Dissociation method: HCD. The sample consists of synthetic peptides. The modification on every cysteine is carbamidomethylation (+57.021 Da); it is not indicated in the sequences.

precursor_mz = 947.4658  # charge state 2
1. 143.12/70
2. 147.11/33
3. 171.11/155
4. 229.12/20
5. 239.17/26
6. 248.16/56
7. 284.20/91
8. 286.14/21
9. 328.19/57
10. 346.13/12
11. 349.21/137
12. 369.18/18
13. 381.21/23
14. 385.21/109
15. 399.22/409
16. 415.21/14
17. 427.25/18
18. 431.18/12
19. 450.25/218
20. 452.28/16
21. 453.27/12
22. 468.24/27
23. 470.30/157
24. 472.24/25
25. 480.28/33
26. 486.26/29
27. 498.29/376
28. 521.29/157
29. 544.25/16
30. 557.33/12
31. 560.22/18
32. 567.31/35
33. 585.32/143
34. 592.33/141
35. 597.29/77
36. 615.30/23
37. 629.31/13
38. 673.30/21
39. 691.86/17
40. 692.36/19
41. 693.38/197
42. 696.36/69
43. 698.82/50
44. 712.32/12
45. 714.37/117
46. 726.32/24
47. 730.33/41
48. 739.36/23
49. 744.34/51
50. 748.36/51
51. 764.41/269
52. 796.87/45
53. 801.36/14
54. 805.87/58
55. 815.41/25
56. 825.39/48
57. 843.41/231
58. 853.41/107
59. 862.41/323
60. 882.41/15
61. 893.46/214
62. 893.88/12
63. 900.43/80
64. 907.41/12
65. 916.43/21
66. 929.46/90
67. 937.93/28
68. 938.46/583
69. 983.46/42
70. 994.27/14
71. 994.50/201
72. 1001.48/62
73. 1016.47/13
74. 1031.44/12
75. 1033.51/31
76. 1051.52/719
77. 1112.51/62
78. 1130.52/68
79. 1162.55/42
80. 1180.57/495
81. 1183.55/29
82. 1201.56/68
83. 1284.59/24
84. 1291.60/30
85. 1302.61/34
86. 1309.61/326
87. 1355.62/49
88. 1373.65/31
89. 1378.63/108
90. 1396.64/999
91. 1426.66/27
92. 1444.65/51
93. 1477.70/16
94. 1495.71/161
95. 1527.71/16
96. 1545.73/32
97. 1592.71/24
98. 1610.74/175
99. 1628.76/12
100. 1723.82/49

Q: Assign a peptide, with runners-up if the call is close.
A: AVLDVSEEGTEATAATTTK
Match confidence: high, 99%

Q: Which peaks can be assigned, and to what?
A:
  147.11 y1 +K
  248.16 y2 +T
  349.21 y3 +T
  450.25 y4 +T
  521.29 y5 +A
  592.33 y6 +A
  693.38 y7 +T
  764.41 y8 +A
  893.46 y9 +E
  994.50 y10 +T
  1051.52 y11 +G
  1180.57 y12 +E
  1309.61 y13 +E
  1396.64 y14 +S
  698.82 y14^2
  1495.71 y15 +V
  748.36 y15^2
  1610.74 y16 +D
  805.87 y16^2
  1723.82 y17 +L
  862.41 y17^2
  171.11 b2 +AV
  284.20 b3 +L
  399.22 b4 +D
  498.29 b5 +V
  585.32 b6 +S
  714.37 b7 +E
  843.41 b8 +E
  900.43 b9 +G
  1001.48 b10 +T
  1130.52 b11 +E
  1201.56 b12 +A
  1302.61 b13 +T
  1373.65 b14 +A
  1545.73 b16 +AT
  1033.51 y11-H2O
  1162.55 y12-H2O
  1291.60 y13-H2O
  1378.63 y14-H2O
  1477.70 y15-H2O
  739.36 y15-H2O^2
  1592.71 y16-H2O
  796.87 y16-H2O^2
  853.41 y17-H2O^2
  381.21 b4-H2O
  480.28 b5-H2O
  567.31 b6-H2O
  696.36 b7-H2O
  825.39 b8-H2O
  983.46 b10-H2O
  1112.51 b11-H2O
  1183.55 b12-H2O
  1284.59 b13-H2O
  1355.62 b14-H2O
  1426.66 b15-H2O
  1527.71 b16-H2O
  1628.76 b17-H2O
  143.12 a2
  470.30 a5
  557.33 a6
  815.41 a8
  938.46 precursor-H2O^2
  229.12 int(LD)
  328.19 int(VLD)
  346.13 int(SEE)
  415.21 int(LDVS)
  427.25 int(VLDV)

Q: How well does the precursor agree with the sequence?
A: The calculated m/z comes out at 947.4680, for an error of -2.3 ppm.

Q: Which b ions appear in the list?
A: b2, b3, b4, b5, b6, b7, b8, b9, b10, b11, b12, b13, b14 and b16.

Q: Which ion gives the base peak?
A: m/z 1396.64: y14, the last 14 residues (SEEGTEATAATTTK), charge 1+.